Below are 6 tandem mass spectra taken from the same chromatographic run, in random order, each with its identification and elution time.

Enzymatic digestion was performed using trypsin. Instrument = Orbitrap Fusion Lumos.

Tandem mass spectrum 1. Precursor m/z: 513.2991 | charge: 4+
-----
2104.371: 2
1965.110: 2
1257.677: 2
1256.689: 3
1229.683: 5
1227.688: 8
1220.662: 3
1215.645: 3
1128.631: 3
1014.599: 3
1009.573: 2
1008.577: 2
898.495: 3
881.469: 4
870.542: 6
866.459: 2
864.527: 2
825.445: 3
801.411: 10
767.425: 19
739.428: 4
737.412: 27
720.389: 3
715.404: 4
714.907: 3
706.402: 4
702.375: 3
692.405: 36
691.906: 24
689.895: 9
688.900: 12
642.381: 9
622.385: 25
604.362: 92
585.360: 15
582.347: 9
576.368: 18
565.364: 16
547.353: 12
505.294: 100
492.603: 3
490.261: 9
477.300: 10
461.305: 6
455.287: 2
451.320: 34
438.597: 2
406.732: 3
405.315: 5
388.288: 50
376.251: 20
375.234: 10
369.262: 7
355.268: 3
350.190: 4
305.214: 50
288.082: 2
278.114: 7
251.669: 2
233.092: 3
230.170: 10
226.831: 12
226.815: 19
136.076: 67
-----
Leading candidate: (tmtpro)-AEVYNK(tmtpro)DGNK(tmtpro) (confidence 0.99)
Assigned peaks: 451.320 = y1; 565.364 = y2; 622.385 = y3; 737.412 = y4; 585.360 = y5++; 642.381 = y6++; 376.251 = b1; 505.294 = b2; 604.362 = b3; 767.425 = b4; 881.469 = b5; 714.907 = b7++; 547.353 = y2-H2O; 720.389 = y4-NH3; 715.404 = y7-NH3++; 477.300 = a2; 576.368 = a3; 739.428 = a4; 278.114 = internal YN; 825.445 = internal YNK(tmtpro)D; 136.076 = imm. Y; 305.214 = intact tag
Eluted at 44.1 min

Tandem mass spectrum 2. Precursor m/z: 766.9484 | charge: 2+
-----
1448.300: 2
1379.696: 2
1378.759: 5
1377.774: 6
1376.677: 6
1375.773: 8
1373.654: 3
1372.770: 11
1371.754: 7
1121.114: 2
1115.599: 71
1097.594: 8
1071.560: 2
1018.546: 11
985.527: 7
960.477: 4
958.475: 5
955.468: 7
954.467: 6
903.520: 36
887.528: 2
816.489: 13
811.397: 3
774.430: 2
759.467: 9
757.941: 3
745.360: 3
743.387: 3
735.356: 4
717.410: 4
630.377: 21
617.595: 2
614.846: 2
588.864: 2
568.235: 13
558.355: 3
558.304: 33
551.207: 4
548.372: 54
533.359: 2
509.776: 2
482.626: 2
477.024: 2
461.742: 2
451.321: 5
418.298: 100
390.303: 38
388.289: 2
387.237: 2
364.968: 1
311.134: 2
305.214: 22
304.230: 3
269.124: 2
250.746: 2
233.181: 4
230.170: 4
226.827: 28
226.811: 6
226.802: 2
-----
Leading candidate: (tmtpro)-IPN(deam)SGPNPK(tmtpro) (confidence 0.99)
Assigned peaks: 451.321 = y1; 548.372 = y2; 759.467 = y4; 816.489 = y5; 903.520 = y6; 1018.546 = y7; 509.776 = y7++; 1115.599 = y8; 558.304 = y8++; 418.298 = b1; 630.377 = b3; 717.410 = b4; 774.430 = b5; 985.527 = b7; 1097.594 = y8-H2O; 390.303 = a1; 757.941 = p-H2O++; 269.124 = internal GPN; 568.235 = internal PN(deam)SGPN; 305.214 = intact tag
Eluted at 49.8 min

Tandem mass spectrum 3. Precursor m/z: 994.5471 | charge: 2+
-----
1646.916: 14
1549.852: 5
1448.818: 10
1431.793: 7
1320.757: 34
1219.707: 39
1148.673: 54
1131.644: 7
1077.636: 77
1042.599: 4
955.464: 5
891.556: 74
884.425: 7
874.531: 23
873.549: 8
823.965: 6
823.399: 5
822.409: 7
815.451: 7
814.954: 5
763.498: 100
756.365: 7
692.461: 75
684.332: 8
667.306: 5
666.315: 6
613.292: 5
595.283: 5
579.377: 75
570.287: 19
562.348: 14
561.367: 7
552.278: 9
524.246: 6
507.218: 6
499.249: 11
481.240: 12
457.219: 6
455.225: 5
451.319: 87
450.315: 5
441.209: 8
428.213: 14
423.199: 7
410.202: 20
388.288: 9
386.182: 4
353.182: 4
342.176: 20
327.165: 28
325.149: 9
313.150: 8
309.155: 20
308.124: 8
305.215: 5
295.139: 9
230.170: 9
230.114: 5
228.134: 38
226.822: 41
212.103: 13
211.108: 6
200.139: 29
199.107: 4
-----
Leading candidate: NINPTQTAAWQALQK(tmtpro) (confidence 0.99)
Assigned peaks: 451.319 = y1; 579.377 = y2; 692.461 = y3; 763.498 = y4; 891.556 = y5; 1077.636 = y6; 1148.673 = y7; 1219.707 = y8; 1320.757 = y9; 1448.818 = y10; 1549.852 = y11; 1646.916 = y12; 823.965 = y12++; 228.134 = b2; 342.176 = b3; 561.367 = y2-H2O; 562.348 = y2-NH3; 874.531 = y5-NH3; 1131.644 = y7-NH3; 1431.793 = y10-NH3; 814.954 = y12-H2O++; 815.451 = y12-NH3++; 211.108 = b2-NH3; 325.149 = b3-NH3; 822.409 = b8-H2O; 823.399 = b8-NH3; 200.139 = a2; 199.107 = internal PT; 212.103 = internal NP; 230.114 = internal TQ; 295.139 = internal NPT-H2O; 309.155 = internal PTQ-H2O; 313.150 = internal NPT; 327.165 = internal PTQ; 386.182 = internal AWQ; 428.213 = internal PTQT; 441.209 = internal NPTQ; 457.219 = internal AAWQ; 499.249 = internal PTQTA; 570.287 = internal PTQTAA; 305.215 = intact tag
Eluted at 68.8 min

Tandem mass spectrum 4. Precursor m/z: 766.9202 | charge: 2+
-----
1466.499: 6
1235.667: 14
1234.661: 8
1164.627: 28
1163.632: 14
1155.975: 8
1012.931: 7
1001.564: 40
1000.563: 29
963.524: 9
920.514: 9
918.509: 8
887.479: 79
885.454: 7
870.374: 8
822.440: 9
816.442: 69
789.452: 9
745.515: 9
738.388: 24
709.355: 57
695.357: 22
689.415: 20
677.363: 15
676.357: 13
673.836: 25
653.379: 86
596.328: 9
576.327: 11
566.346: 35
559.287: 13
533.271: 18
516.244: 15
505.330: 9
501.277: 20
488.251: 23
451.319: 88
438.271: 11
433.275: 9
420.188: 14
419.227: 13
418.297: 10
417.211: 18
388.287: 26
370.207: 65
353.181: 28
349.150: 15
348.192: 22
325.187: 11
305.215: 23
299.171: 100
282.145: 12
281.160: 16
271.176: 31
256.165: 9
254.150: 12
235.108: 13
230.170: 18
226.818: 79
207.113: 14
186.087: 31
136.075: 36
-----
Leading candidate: NALAYLAYSDK(tmtpro) (confidence 0.99)
Assigned peaks: 451.319 = y1; 566.346 = y2; 653.379 = y3; 816.442 = y4; 887.479 = y5; 1000.563 = y6; 1163.632 = y7; 1234.661 = y8; 186.087 = b2; 299.171 = b3; 370.207 = b4; 533.271 = b5; 281.160 = b3-H2O; 282.145 = b3-NH3; 353.181 = b4-NH3; 516.244 = b5-NH3; 271.176 = a3; 207.113 = internal AY-CO; 235.108 = internal AY; 256.165 = internal ALA; 348.192 = internal LAY; 419.227 = internal ALAY; 136.075 = imm. Y; 305.215 = intact tag
Eluted at 67.3 min

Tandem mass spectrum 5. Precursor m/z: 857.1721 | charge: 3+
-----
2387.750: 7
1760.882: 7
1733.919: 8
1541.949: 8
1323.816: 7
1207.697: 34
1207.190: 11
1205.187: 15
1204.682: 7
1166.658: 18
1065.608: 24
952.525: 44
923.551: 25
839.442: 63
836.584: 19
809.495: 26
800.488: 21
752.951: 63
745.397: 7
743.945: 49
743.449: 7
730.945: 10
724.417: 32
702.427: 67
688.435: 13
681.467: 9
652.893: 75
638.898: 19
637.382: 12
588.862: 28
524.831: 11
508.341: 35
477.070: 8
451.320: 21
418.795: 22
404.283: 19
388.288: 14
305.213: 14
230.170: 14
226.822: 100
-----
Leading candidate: (tmtpro)-VK(tmtpro)PN(deam)QQVTIIDSEGK(tmtpro) (confidence 0.90); (tmtpro)-VK(tmtpro)PNQ(deam)QVTIIDSEGK(tmtpro) (confidence 0.05)
Assigned peaks for the first candidate: 451.320 = y1; 508.341 = y2; 637.382 = y3; 724.417 = y4; 839.442 = y5; 952.525 = y6; 1065.608 = y7; 1166.658 = y8; 1733.919 = y13; 404.283 = b1; 836.584 = b2; 418.795 = b2++; 524.831 = b4++; 588.862 = b5++; 652.893 = b6++; 702.427 = b7++; 752.951 = b8++; 809.495 = b9++; 923.551 = b11++; 743.945 = b8-H2O++; 800.488 = b9-H2O++; 305.213 = intact tag
Eluted at 61.1 min

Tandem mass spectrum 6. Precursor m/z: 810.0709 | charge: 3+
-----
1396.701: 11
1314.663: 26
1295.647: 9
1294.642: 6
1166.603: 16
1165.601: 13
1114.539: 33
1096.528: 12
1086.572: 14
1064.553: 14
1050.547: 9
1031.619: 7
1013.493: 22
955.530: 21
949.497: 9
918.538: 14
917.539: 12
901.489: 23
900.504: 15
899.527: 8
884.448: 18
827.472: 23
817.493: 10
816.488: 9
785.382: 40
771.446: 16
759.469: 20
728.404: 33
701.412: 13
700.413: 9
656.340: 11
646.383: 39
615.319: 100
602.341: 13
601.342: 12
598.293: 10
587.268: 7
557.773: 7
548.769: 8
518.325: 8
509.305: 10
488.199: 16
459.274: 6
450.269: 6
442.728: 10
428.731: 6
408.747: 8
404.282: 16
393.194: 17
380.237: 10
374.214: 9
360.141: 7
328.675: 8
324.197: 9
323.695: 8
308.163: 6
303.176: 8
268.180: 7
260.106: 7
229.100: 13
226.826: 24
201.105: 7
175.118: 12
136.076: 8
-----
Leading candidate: (tmtpro)-GFM(ox)EVETPMMQVIPGGASAR (confidence 0.99)
Assigned peaks: 175.118 = y1; 615.319 = y7; 308.163 = y7++; 728.404 = y8; 827.472 = y9; 955.530 = y10; 1086.572 = y11; 1314.663 = y13; 509.305 = b2; 656.340 = b3; 785.382 = b4; 884.448 = b5; 1013.493 = b6; 1114.539 = b7; 598.293 = y7-NH3; 949.497 = b6-CH4SO; 1050.547 = b7-CH4SO; 1096.528 = b7-H2O; 201.105 = internal PM-CO; 229.100 = internal PM; 260.106 = internal MQ; 360.141 = internal PMM; 488.199 = internal PMMQ; 587.268 = internal PMMQV
Eluted at 80.3 min